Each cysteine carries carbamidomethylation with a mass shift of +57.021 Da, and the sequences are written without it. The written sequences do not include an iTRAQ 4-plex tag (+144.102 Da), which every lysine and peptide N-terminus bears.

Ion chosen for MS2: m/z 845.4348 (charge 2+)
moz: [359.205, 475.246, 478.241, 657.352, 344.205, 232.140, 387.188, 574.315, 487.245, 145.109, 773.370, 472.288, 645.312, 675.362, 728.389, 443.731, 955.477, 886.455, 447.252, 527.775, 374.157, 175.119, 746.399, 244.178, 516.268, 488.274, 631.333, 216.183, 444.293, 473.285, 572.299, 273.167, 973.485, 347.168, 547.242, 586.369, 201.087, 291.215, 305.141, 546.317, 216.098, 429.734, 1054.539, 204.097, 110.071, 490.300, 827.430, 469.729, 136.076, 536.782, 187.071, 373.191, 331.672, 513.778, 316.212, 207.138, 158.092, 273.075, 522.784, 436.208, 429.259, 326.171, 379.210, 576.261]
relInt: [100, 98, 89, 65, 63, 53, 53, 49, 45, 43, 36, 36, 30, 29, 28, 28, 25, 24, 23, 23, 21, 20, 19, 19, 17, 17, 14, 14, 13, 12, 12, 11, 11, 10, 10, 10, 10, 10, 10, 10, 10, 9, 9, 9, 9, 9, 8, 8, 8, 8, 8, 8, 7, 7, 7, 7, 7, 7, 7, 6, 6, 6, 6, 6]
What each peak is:
mz,ion
110.071,Imm-H
136.076,Imm-Y
145.109,whole tag
187.071,y2-NH3
204.097,y2
305.141,y3
379.210,b2
387.188,internal SVAE
478.241,b7-H2O^2
487.245,b7^2
488.274,a3
516.268,b3
527.775,b8-H2O^2
536.782,b8^2
572.299,b9^2
645.312,b4
773.370,b5
886.455,b6
955.477,b7-H2O
973.485,b7
1054.539,b8-H2O
Shortlist:
  AYHEQLSVAEITNA (99%)
Formula: C71[13C]3H116N19[15N]O25; Theoretical neutral mass: 1688.8491 Da; Matched intensity: 35%; Bonds covered: 10 of 13; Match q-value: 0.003; Neutral mass: 1688.855 Da; Cleavage: one end was not made by the enzyme

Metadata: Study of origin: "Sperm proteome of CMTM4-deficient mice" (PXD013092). The analysed material came from Mus musculus. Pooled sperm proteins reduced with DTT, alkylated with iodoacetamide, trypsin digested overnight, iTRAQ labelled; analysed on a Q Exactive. Sample details: material: sperm; itraq mix: Cmtm4 knockout and wild type. Proteolysis: trypsin. The mass spectrometer was Q Exactive.